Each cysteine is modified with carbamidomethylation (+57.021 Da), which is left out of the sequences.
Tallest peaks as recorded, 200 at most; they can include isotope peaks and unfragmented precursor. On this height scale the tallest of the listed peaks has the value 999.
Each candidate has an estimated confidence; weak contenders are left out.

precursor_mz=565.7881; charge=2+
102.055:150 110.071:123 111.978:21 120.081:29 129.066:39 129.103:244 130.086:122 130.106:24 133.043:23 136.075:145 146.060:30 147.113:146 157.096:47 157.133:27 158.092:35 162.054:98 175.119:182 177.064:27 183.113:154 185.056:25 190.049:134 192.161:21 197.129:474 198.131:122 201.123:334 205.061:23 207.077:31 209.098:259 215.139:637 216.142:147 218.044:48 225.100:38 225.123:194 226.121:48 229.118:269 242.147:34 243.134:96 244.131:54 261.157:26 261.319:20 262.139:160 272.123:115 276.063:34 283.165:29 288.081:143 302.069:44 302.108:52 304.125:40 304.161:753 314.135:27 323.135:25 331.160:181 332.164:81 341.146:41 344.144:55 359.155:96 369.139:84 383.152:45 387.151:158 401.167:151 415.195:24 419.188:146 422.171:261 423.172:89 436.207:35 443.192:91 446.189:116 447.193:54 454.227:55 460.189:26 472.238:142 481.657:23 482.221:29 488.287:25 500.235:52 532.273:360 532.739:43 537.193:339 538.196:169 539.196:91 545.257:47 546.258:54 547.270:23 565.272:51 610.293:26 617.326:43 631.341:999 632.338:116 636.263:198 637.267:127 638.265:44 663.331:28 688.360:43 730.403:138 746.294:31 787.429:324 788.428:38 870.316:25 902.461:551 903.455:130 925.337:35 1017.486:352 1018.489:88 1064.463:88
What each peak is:
- 175.119: y1 +R
- 304.161: y2 +E
- 419.188: y3 +D
- 532.273: y4 +L
- 631.341: y5 +V
- 730.403: y6 +V
- 787.429: y7 +G
- 902.461: y8 +D
- 1017.486: y9 +D
- 229.118: b2 +LD
- 344.144: b3 +D
- 401.167: b4 +G
- 500.235: b5 +V
- 158.092: y1-NH3
- 383.152: b4-H2O
- 482.221: b5-H2O
- 201.123: a2
- 472.238: a5
- 129.103: int GV-CO
- 157.096: int GV
- 272.123: int DGV
- 288.081: int DDG
- 387.151: int DDGV
- 102.055: immonium E
- 130.106: int GV-CO isotope
- 788.428: y7 isotope
- 1018.489: y9 isotope
Assignment: LDDGVVLDER (confidence 99%)
Mods: none
Calculated mass: 1129.5615 Da
Precursor error: +0.1 ppm
Intensity explained: 46%
Observed mass: 1129.562 Da
Order not fixed by the main ion series: none

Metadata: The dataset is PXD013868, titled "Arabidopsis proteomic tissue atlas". In terms of species, the sample is from Arabidopsis thaliana. Experimental condition: strain: Columbia-0; genotype: wild type. Digestion: trypsin. Acquisition: HCD on Q Exactive HF.